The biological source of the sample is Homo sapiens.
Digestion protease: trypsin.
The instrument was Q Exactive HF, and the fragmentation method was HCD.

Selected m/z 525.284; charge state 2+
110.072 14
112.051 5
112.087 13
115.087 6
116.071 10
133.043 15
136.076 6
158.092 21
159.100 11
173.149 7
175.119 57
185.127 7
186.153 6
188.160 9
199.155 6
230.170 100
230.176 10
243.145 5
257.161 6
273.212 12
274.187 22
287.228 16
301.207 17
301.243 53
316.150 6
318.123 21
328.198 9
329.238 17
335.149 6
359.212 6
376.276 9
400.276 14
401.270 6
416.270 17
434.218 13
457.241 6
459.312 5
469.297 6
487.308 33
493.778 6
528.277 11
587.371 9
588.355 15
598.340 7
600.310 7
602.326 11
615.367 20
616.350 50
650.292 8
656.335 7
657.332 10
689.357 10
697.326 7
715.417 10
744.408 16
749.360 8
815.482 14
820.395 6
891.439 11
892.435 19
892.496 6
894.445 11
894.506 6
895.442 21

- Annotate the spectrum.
  175.119,y1 +R
335.149,y2 +C[Carbamidomethyl]
434.218,y3 +V
650.292,y5 +SE
749.360,y6 +V
301.207,b1 +[TMT6plex]-A
400.276,b2 +V
487.308,b3 +S
616.350,b4 +E
715.417,b5 +V
158.092,y1-NH3
318.123,y2-NH3
469.297,b3-H2O
598.340,b4-H2O
273.212,a1
459.312,a3
588.355,a4
316.150,int(VSE)
112.087,immonium R-NH3
133.043,immonium C(cam)
230.170,whole tag

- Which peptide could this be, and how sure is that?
  [TMT6plex]-AVSEVC[Carbamidomethyl]R
Probability correct: 0.99

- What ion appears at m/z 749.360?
  At m/z 749.360 the ion is y6, which denotes the last 6 residues (VSEVCR), charge 1+.